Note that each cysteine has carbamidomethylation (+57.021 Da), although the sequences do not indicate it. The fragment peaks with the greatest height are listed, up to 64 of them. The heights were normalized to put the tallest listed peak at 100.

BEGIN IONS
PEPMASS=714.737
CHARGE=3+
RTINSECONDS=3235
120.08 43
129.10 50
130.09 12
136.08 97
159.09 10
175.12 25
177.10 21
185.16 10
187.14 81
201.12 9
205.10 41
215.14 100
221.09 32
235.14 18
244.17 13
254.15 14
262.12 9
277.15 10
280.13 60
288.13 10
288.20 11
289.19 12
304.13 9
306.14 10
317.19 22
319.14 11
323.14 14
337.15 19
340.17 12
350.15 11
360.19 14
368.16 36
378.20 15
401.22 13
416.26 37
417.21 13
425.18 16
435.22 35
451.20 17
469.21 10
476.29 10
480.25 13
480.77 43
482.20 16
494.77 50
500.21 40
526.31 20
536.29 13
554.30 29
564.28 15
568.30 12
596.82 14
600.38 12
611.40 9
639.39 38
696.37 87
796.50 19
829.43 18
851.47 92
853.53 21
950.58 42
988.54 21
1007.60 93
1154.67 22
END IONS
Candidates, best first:
1) RIQQLPDHFGPGPVNVVLR (99%)
Modifications: none | Formula: C97H156N30O25 | Theoretical neutral mass: 2141.1858 Da | Bonds covered: 11 of 18 | Protein: Sex comb on midleg-like protein 2 (SCML2, Q9UQR0) | Position in protein: 375-393 | Measured neutral mass: 2141.189 Da | Order not fixed by the main ion series: R1-Q4, P6-D7, P13-V14, N15-V17
Assignments:
175.12  y1
288.20  y2
600.38  y5
796.50  y7
853.53  y8
950.58  y9
1007.60  y10
1154.67  y11
526.31  b4
639.39  b5
851.47  b7
988.54  b8
494.77  b8++
568.30  b9++
596.82  b10++
611.40  a5
254.15  GPV internal
350.15  PDH internal
120.08  immonium F

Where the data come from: This one is from Homo sapiens. Experimental condition: clinical group: histologically normal; time: fetal; material: ovary; extract: basic reversed-phase peptide fractionation; method: basic reversed-phase fractionation, LTQ Orbitrap Elite; fraction: 14. Digestion of the proteins employed trypsin. Fragmented using HCD.